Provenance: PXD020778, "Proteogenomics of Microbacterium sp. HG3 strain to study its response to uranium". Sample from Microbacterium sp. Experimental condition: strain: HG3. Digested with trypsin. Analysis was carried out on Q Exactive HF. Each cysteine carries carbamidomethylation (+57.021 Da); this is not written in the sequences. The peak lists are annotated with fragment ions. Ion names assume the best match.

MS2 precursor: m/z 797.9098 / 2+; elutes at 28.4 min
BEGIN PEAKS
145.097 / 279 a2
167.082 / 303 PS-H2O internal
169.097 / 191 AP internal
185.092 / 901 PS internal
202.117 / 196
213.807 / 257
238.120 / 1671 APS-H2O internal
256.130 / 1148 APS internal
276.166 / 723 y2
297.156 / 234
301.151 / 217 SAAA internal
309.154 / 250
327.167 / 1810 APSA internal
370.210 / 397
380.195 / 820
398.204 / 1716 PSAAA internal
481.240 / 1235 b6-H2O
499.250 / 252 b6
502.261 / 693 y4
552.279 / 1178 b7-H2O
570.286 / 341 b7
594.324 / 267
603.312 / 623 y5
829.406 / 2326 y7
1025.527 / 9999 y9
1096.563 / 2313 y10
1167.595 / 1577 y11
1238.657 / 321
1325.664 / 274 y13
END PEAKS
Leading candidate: TAPSAAAPVPETPETR
Conf.: firm
Chemical formula: C68H111N19O25
Calculated mass: 1593.7999 Da
Bonds covered: 8 of 15
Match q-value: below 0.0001
Measured neutral mass: 1593.805 Da
Residues the ladder does not order: T1-P3, S4-A5, P8-V9, P10-E11, P13-E14, T15-R16